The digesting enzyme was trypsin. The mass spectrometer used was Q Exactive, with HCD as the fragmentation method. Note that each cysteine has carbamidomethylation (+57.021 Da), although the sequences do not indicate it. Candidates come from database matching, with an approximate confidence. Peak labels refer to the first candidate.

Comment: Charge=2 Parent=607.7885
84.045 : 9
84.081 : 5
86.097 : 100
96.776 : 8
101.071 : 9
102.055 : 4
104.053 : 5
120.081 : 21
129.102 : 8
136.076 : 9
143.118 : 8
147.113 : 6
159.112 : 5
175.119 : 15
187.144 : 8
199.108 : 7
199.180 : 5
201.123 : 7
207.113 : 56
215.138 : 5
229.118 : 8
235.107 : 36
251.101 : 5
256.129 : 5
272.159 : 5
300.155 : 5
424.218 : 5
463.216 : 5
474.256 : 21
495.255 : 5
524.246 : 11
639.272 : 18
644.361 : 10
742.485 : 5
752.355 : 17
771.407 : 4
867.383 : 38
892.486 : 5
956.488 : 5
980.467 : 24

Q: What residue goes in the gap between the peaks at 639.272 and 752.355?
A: The observed gap, 113.083, agrees with the residue mass of leucine or isoleucine (L/I), 113.084.

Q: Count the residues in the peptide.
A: Peptide length = 10 residues.

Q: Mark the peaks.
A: y1 +R at 175.119, y4 +SFD at 524.246, y5 +D at 639.272, y6 +I at 752.355, y7 +D at 867.383, y8 +I at 980.467, b2 +SF at 235.107, b4 +ID at 463.216, a2 at 207.113, int ID-CO at 201.123, int ID at 229.118, imm L/I at 86.097, imm F at 120.081

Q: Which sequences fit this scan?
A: SFIDIDSFDR
Estimated confidence: confident, 99%
Alternatives: none

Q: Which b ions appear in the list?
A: b2 and b4.

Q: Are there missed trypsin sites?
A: There are none.

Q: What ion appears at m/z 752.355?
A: The ion y6 gives the peak at m/z 752.355; it corresponds to the last 6 residues (IDSFDR), charge 1+.